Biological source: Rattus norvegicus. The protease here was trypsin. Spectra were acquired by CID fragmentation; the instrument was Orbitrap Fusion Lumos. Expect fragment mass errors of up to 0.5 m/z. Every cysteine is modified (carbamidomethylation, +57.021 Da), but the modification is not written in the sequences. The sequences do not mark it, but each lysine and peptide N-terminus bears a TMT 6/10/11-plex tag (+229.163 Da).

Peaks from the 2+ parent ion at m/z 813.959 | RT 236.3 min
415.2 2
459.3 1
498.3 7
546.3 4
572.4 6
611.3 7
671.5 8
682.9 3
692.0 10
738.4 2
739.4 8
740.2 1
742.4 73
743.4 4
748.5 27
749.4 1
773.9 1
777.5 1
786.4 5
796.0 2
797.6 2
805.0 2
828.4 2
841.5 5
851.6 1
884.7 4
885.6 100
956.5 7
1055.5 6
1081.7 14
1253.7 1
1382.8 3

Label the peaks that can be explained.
[(546.3, "y_5"), (742.4, "y_7 +PV"), (841.5, "y_8 +V"), (956.5, "y_9 +D"), (1055.5, "y_10 +V"), (459.3, "b_3 +TGA"), (572.4, "b_4 +I"), (671.5, "b_5 +V"), (786.4, "b_6 +D"), (885.6, "b_7 +V"), (1081.7, "b_9 +PV"), (1253.7, "b_11 +GD"), (1382.8, "b_12 +E"), (743.4, "y_7 13C")]

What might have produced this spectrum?
TGAIVDVPVGDELL
Certainty: firm

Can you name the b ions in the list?
b3, b4, b5, b6, b7, b9, b11 and b12.

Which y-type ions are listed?
y5, y7, y8, y9 and y10.

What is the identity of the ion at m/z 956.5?
m/z 956.5 represents y_9, namely the last 9 residues (DVPVGDELL), charge 1+.